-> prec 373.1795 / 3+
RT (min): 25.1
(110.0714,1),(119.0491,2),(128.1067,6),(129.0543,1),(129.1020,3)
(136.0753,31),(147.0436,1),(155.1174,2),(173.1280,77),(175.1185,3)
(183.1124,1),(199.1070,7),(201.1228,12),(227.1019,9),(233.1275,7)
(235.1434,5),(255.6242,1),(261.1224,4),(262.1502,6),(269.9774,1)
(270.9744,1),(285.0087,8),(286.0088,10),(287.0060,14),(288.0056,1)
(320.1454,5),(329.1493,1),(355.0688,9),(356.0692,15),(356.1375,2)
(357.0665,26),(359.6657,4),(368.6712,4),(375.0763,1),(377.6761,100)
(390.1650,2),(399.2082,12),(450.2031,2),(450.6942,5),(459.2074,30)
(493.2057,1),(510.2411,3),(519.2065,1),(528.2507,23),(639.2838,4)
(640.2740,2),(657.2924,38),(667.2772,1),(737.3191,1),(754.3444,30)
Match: TVYPEEHSR [high]
Mods: none | Formula: C48H72N14O17 | Calculated monoisotopic mass: 1116.5200 Da | Mass error: -3.0 ppm | Bonds covered: 7 of 8 | Precursor neutral mass: 1116.517 Da
Peak assignments: 110.0714 = imm H, 136.0753 = imm Y, 173.1280 = a2, 175.1185 = y1, 183.1124 = b2-H2O, 199.1070 = PE-CO internal, 201.1228 = b2, 227.1019 = PE internal, 233.1275 = YP-CO internal, 255.6242 = y4-H2O++, 261.1224 = YP internal, 262.1502 = y2, 320.1454 = y5-H2O++, 329.1493 = y5++, 368.6712 = y6-H2O++, 377.6761 = y6++, 390.1650 = YPE internal, 399.2082 = y3, 450.2031 = y7-H2O++, 450.6942 = y7-NH3++, 459.2074 = y7++, 493.2057 = PEEH internal, 510.2411 = y4-H2O, 519.2065 = YPEE internal, 528.2507 = y4, 639.2838 = y5-H2O, 657.2924 = y5, 737.3191 = y6-NH3, 754.3444 = y6

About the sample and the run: The sample is from Homo sapiens. The enzyme used for digestion was trypsin. Dissociation method: HCD.